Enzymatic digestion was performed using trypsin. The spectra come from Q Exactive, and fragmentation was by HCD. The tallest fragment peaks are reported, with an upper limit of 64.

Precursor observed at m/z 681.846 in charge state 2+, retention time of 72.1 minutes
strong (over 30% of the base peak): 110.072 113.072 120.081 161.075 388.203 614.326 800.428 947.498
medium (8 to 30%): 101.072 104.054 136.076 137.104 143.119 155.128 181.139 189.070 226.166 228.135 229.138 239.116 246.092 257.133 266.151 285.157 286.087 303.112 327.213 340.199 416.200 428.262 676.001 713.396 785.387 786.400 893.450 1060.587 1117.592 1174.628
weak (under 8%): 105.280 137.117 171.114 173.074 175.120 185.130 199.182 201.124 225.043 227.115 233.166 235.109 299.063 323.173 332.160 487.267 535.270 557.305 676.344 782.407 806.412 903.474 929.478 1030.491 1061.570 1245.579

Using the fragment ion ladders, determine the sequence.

The precursor at m/z 681.846 with charge 2+ has a neutral mass of 1361.677 Da.

The y ladder begins at 19.018 (water plus a proton) and is read from the C-terminus:
y1 155.128: +136.110 = K(+8.01)
y2 226.166: +71.038 = A
y3 327.213: +101.047 = T
y4 428.262: +101.049 = T
y5 557.305: +129.043 = E
y6 614.326: +57.021 = G
y7 713.396: +99.070 = V
y8 800.428: +87.032 = S
y9 947.498: +147.070 = F
y10 1060.587: +113.089 = L/I
y? 1174.628: +114.041 = a mass that would fit N, or G + G
Whole peptide (MH+) minus the last y ion: 188.06 = a gap, perhaps G + M

Here is the b series, read from the N-terminus and starting from a proton (1.007):
b2 189.070: +188.063 = a gap, perhaps G + M, or S + T
b3 246.092: +57.022 = G
b4 303.112: +57.020 = G
b5 416.200: +113.088 = L/I

Putting the steps together: [188.063 Da]GGLFSVGETTAK[Label:13C(6)15N(2)]. This is not a full sequence. L stands for leucine or isoleucine, which have the same mass.

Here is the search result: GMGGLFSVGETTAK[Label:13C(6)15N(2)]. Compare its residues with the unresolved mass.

188.063 = GM (calculated 188.062)
The peptide's calculated mass is 1361.674 Da.

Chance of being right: 99%
Fragment matches:
- 104.05: immonium M
- 120.08: immonium F
- 137.12: y1-H2O
- 143.12: GL-CO internal
- 155.13: y1
- 161.08: a2
- 171.11: GL internal
- 189.07: b2
- 226.17: y2
- 228.14: GGL internal
- 235.11: FS internal
- 246.09: b3
- 303.11: b4
- 327.21: y3
- 388.20: a5
- 416.20: b5
- 428.26: y4
- 557.31: y5
- 614.33: y6
- 713.40: y7
- 800.43: y8
- 929.48: y9-H2O
- 947.50: y9
- 1060.59: y10
- 1174.63: y12